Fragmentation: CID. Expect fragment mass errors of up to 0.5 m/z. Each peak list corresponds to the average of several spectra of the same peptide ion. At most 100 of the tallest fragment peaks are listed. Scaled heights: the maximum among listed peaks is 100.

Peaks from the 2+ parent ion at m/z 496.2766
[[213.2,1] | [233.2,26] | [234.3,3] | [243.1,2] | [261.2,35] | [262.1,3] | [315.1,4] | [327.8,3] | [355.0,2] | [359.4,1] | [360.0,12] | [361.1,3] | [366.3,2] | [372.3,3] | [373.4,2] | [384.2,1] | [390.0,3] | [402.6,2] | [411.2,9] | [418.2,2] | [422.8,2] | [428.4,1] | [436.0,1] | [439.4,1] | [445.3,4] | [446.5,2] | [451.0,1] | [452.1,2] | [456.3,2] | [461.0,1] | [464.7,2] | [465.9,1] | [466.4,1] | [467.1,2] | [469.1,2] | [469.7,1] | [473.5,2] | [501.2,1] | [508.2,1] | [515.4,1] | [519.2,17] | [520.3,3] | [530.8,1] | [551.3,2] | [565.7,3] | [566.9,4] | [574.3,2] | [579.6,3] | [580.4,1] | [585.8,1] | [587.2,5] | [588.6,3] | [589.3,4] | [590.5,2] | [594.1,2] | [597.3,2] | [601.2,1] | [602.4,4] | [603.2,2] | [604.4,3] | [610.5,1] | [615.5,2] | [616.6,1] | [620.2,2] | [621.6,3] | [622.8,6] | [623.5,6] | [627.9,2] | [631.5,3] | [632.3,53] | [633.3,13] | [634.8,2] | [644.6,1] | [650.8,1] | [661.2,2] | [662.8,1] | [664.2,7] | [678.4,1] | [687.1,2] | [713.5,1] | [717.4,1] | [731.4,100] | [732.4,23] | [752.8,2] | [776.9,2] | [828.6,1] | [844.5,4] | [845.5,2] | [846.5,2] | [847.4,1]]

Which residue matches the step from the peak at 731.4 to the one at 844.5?
Here the gap is 113.1, a match for leucine or isoleucine (L/I) with its residue mass of 113.1.

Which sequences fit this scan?
FLVLEENK
Est. probability: 0.99
Other contenders: none

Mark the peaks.
a2	233.2
y2 or b2	261.2
a4	445.3
y4	519.2
y4 iso1	520.3
b5	602.4
y5	632.3
y5 iso1	633.3
y6	731.4
y6 iso1	732.4
y7	844.5

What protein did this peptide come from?
Uncharacterized protein C1711.08 (SPBC1711.08, Q9P782), residues 260 to 267.

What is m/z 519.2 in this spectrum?
m/z 519.2 corresponds to y4, i.e. the last 4 residues (EENK), charge 1+.